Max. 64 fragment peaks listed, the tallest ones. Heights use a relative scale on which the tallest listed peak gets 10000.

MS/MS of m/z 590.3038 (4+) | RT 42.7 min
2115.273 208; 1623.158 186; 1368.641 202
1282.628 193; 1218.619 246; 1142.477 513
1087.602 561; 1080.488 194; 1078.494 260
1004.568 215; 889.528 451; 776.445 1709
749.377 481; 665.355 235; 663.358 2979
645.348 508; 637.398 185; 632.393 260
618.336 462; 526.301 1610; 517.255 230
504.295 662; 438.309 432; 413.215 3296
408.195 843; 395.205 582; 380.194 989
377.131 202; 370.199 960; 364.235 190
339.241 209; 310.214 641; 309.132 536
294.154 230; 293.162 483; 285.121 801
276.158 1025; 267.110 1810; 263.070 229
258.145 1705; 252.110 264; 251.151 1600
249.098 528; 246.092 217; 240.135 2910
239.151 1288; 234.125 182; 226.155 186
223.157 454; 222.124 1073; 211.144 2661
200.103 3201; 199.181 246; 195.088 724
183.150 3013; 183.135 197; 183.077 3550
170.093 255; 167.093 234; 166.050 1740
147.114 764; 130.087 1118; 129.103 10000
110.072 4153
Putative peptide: AQKPLVGHNMMM(ox)DLLHLHEK
ID confidence: about even, 45%
Lower-ranked matches: AQKPLVGHNMM(ox)MDLLHLHEK (about even, 45%); AQKPLVGHNM(ox)MMDLLHLHEK (less likely, 5%)
The fragments leave the site open.
Source protein: Poly(A)-specific ribonuclease PNLDC1 (PNLDC1, Q8NA58)
Location: 248-267
Species: Homo sapiens
Annotation, assuming the first: {"110.07": "H immonium", "129.10": "y1-H2O", "130.09": "y1-NH3", "147.11": "y1", "183.08": "b2-NH3", "200.10": "b2", "258.15": "y2-H2O", "276.16": "y2", "309.13": "internal-GHN", "310.21": "internal-PLV", "339.24": "internal-KPL", "364.24": "internal-LLH", "377.13": "internal-NMM", "380.19": "internal-LHE", "395.21": "y3-H2O", "413.22": "y3", "438.31": "internal-KPLV", "504.30": "internal-PLVGH", "517.26": "internal-HLHE", "526.30": "y4", "618.34": "internal-PLVGHN", "637.40": "b6", "645.35": "y5-H2O", "663.36": "y5", "776.45": "y6", "889.53": "y7", "1004.57": "y8", "1282.63": "y10"}

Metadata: This one is from Homo sapiens. Cleavage enzyme: trypsin. The spectra were recorded with HCD fragmentation.